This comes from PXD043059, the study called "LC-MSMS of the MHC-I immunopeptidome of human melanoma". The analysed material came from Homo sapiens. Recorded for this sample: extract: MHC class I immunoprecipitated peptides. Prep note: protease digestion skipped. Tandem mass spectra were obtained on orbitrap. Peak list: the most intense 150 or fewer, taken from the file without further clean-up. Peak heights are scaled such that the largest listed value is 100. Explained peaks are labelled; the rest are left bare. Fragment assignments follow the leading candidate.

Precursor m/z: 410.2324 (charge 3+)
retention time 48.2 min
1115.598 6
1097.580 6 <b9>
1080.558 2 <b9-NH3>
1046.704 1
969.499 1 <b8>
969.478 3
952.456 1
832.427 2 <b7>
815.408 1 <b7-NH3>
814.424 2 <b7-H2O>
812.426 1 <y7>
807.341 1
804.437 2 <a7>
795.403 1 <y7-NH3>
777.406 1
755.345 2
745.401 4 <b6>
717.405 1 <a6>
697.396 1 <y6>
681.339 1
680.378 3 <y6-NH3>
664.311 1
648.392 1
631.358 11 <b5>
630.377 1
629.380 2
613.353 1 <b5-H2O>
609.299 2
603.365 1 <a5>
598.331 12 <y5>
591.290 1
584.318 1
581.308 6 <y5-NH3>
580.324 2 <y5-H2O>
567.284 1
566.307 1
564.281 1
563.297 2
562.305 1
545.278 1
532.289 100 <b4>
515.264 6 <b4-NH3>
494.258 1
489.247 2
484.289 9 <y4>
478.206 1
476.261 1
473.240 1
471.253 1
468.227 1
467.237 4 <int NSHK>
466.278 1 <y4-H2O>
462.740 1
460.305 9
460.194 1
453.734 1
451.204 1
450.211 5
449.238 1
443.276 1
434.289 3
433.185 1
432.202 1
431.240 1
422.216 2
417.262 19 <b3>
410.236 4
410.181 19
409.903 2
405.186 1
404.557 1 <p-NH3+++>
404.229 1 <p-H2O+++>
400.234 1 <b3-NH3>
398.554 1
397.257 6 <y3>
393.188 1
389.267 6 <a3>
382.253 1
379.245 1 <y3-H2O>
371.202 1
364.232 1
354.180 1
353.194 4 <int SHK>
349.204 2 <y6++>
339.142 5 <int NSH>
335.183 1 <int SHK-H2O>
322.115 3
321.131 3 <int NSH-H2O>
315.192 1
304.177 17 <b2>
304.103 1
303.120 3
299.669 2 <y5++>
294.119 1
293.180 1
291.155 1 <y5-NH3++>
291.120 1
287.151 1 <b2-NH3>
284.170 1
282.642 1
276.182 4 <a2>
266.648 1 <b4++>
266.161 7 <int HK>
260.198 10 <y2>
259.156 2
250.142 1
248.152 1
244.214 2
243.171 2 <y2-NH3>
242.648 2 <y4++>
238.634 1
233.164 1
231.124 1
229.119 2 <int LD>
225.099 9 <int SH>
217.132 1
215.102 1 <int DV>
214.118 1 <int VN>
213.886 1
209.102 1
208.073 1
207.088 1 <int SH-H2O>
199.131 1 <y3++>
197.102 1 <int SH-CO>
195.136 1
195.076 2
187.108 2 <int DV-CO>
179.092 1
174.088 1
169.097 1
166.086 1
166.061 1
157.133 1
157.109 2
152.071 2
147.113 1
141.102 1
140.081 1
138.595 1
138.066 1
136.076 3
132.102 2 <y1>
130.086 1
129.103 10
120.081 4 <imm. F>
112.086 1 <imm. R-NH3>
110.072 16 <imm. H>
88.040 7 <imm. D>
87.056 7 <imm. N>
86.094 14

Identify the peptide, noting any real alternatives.
RFLDVNSHKI
Certainty: confident, 99%
Not ruled out: nothing close

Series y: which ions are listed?
y1, y2, y3, y4, y5, y6 and y7.